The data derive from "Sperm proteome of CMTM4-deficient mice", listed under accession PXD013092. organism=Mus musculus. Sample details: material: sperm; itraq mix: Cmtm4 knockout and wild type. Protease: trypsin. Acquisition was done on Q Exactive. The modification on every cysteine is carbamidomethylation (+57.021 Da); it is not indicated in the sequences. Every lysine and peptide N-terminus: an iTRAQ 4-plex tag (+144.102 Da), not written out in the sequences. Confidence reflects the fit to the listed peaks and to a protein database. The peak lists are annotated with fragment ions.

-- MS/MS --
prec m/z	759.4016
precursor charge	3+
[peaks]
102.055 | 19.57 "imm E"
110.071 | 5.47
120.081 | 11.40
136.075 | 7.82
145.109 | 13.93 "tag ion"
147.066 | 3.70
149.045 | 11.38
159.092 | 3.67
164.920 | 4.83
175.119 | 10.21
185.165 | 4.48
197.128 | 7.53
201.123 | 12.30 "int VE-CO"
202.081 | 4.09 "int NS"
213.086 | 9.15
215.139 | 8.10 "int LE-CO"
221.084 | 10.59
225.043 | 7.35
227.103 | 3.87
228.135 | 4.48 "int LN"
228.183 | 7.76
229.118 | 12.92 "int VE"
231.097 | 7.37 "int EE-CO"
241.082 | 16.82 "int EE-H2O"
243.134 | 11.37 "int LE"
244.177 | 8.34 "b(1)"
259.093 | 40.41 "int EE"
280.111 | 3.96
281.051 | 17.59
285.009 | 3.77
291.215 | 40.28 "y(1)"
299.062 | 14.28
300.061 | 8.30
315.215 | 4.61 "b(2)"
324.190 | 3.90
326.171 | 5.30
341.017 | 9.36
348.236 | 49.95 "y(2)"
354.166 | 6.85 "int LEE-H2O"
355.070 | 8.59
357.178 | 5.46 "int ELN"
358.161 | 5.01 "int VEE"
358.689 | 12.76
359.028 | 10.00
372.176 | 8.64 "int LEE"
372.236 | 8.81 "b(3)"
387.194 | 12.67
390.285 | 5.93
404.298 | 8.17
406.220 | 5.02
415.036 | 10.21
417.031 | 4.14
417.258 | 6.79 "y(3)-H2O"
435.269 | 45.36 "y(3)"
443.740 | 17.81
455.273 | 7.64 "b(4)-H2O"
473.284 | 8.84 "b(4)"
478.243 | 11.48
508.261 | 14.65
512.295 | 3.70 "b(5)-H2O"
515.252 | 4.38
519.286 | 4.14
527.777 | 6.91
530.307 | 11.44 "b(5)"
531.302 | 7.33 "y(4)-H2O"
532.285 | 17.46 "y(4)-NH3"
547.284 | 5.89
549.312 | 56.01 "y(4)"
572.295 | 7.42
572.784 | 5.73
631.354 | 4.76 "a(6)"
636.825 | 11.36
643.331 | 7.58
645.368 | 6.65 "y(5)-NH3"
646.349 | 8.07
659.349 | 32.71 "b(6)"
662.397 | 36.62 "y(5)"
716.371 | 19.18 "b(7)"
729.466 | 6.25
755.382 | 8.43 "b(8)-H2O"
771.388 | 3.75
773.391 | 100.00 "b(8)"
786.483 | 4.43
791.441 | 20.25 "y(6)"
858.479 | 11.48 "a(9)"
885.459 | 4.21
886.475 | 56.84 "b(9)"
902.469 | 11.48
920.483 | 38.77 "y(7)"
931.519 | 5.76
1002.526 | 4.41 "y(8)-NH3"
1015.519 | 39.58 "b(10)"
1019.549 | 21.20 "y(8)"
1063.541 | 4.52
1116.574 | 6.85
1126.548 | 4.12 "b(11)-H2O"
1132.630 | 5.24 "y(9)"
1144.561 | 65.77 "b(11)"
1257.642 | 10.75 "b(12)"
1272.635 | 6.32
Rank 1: VAGTGEGGLEELVEELNSGK (secure, 99%)
Elemental formula: C91[13C]6H162N24[15N]2O36
Theoretical neutral mass: 2275.1787 Da
Precursor error: +1.9 ppm
Matched intensity: 70%
Backbone bonds with an ion: 19 of 19
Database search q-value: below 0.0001
Species: Mus musculus
Precursor neutral mass: 2275.183 Da
Order taken from the database: none